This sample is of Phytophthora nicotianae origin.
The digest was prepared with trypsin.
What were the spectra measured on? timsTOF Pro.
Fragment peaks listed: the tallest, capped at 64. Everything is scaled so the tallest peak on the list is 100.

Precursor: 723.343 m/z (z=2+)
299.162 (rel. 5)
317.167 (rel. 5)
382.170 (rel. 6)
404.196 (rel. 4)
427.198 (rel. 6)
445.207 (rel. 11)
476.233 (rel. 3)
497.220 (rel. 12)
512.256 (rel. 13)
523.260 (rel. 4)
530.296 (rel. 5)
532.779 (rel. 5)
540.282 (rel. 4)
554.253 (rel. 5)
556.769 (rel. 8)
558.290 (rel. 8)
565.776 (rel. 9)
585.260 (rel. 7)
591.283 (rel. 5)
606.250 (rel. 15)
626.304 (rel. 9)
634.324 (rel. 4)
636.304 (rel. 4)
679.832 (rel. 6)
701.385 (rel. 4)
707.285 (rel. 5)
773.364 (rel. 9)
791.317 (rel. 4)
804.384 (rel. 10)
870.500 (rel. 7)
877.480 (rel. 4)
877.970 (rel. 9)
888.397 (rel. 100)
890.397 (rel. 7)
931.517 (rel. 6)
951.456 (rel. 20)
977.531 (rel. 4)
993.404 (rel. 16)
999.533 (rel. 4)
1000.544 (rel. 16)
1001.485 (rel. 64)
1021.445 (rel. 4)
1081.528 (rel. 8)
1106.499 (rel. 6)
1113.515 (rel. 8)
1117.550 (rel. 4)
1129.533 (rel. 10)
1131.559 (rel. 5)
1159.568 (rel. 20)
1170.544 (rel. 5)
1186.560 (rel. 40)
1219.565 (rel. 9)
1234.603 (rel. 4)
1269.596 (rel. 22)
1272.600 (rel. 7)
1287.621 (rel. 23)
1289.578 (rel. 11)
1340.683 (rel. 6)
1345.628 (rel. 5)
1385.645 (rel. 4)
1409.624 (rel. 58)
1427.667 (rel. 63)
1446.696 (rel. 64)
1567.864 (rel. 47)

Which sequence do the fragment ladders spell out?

The precursor at m/z 723.343 with charge 2+ has a neutral mass of 1444.671 Da.

y-ion ladder, read starting at the C-terminus, from H2O plus a proton (19.018):
y(n) 512.256: +493.238 = an unresolved gap
y(n) 626.304: +114.048 = N
y(n) 773.364: +147.060 = F
y(n) 888.397: +115.033 = D
y(n) 1001.485: +113.088 = L/I
y(n) 1129.533: +128.048 = Q
y(n) 1186.560: +57.027 = G
y(n) 1287.621: +101.061 = T
From the last y ion up to MH+: 158.06 = a gap (could be A + S, or G + T, in either order)

Reading the b ions from the N-terminus, with a proton (1.007) as the start:
b(n) 445.207: +444.200 = an unresolved gap
b(n) 558.290: +113.083 = L/I
b(n) 1021.445: +463.155 = an unresolved gap
From the final b ion to the whole peptide (MH+ minus water): 406.22 = an unresolved gap

Joining the ladders at b 1021.445 and y 512.256: 87.02 = S

Partial sequence: {158.06}TGQLDFNS{406.22}. Each L may be isoleucine.

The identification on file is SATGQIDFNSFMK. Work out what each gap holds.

- SA: calculated 158.069, observed 158.06
- FMK: calculated 406.204, observed 406.22
The peptide's calculated mass is 1444.666 Da.

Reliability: 99%
Identified fragments: y4 = 512.256 | y5 = 626.304 | y6 = 773.364 | y7 = 888.397 | y8 = 1001.485 | y9 = 1129.533 | y10 = 1186.560 | y11 = 1287.621 | y12²⁺ = 679.832 | b5 = 445.207 | b6 = 558.290 | b10 = 1021.445 | y10-NH3²⁺ = 585.260 | y11-H2O = 1269.596 | b5-H2O = 427.198 | b6-H2O = 540.282 | a6 = 530.296